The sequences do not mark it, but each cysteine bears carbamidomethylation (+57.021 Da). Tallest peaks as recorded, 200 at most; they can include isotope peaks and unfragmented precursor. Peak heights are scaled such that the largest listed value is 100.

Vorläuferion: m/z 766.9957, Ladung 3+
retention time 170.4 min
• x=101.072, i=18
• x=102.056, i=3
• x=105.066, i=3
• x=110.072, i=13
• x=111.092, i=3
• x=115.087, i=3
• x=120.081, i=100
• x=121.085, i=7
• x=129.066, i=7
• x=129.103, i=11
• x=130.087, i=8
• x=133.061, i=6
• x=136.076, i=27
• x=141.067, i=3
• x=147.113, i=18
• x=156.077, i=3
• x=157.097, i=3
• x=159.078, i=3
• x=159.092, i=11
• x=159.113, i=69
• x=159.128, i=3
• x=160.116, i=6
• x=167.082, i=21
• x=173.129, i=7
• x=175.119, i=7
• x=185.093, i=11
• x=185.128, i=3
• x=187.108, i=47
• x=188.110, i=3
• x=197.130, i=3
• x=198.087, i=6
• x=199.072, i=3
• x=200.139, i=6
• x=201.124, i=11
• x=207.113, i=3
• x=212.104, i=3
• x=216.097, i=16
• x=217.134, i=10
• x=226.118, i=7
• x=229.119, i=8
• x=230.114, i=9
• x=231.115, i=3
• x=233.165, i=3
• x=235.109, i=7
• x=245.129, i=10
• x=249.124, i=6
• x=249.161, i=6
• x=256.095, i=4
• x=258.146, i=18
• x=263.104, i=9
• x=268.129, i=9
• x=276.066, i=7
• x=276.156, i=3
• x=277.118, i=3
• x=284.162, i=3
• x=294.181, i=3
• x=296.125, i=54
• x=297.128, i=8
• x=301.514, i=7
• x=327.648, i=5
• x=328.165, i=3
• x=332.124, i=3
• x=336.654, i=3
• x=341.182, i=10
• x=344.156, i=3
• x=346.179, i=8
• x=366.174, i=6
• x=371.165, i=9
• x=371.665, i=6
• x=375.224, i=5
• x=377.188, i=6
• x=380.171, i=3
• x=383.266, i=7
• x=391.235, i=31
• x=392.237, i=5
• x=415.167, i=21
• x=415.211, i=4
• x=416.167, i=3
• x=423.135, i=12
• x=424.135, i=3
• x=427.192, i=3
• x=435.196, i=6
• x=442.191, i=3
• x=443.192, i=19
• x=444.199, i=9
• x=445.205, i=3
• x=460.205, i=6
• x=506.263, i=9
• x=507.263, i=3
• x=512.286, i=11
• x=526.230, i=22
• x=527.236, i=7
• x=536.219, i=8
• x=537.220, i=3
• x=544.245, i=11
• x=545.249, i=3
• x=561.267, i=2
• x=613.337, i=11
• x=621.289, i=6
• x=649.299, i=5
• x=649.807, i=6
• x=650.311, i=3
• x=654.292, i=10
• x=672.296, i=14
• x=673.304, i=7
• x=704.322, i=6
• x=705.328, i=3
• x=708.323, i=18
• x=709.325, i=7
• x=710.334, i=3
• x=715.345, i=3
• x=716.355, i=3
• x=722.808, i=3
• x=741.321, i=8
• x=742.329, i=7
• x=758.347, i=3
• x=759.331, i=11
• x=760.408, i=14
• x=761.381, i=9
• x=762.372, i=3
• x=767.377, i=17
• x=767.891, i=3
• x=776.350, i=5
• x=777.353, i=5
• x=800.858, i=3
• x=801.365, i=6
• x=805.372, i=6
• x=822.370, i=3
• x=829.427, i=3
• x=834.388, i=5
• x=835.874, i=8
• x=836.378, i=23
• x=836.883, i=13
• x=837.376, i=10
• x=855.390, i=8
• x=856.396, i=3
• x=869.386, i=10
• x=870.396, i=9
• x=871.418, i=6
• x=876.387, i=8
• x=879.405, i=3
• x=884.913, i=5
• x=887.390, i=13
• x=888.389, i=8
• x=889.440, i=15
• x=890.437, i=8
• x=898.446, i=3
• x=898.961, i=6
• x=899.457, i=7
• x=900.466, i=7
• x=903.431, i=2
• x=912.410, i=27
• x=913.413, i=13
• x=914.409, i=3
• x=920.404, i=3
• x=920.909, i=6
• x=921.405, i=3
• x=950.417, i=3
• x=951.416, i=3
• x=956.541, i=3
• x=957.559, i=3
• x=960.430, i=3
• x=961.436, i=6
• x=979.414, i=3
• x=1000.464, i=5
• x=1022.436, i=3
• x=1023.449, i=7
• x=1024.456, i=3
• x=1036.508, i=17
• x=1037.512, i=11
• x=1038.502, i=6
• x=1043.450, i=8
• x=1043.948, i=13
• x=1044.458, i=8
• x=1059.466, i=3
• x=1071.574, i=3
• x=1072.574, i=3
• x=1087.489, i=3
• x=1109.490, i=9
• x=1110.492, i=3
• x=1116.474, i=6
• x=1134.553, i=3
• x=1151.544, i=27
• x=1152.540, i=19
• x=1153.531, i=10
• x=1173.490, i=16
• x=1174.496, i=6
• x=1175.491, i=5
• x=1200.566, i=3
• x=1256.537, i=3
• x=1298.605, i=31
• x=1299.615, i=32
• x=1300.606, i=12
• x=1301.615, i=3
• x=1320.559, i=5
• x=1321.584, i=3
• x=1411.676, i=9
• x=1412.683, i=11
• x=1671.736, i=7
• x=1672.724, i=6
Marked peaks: 147.11 y1 +K, 294.18 y2 +F, 391.24 y3 +P, 506.26 y4 +D, 621.29 y5 +D, 708.32 y6 +S, 855.39 y7 +F, 912.41 y8 +G, 1116.47 y10 +GM(ox), 1173.49 y11 +G, 1320.56 y12 +F, 920.40 y17++, 187.11 b2 +SV, 258.15 b3 +A, 460.21 b5 +SD, 704.32 b7 +PF, 805.37 b8 +T, 129.10 y1-H2O, 130.09 y1-NH3, 1109.49 y11-CH4SO, 442.19 b5-H2O, 961.44 b10-H2O, 159.11 a2, 328.17 int. PFT-H2O, 346.18 int. PFT, 120.08 Imm-F, 121.09 Imm-F M+1, 160.12 a2 M+1, 188.11 b2 M+1, 392.24 y3 M+1, 507.26 y4 M+1, 705.33 b7 M+1, 709.33 y6 M+1, 710.33 y6 M+2, 856.40 y7 M+1, 913.41 y8 M+1, 914.41 y8 M+2, 920.91 y17++ M+1, 921.41 y17++ M+2, 1110.49 y11-CH4SO M+1, 1174.50 y11 M+1, 1175.49 y11 M+2
Rank 1: SVASDPFTSSFGGM(ox)GFSDDPFK
Match confidence: 90%
Modifications: oxidation on M14; Calculated mass: 2297.9787 Da; Precursor mass error: -5.8 ppm; Bonds covered: 16 of 21; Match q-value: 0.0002; Protein: Epidermal growth factor receptor substrate 15-like 1 (EPS15L1, A0A8V1AID8); Measured neutral mass: 2297.965 Da

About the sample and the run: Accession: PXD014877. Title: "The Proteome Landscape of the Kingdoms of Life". Sample conditions: organism: Gallus gallus; fraction: high-pH fraction 7. Digest: trypsin. Data were collected with HCD fragmentation on Q Exactive.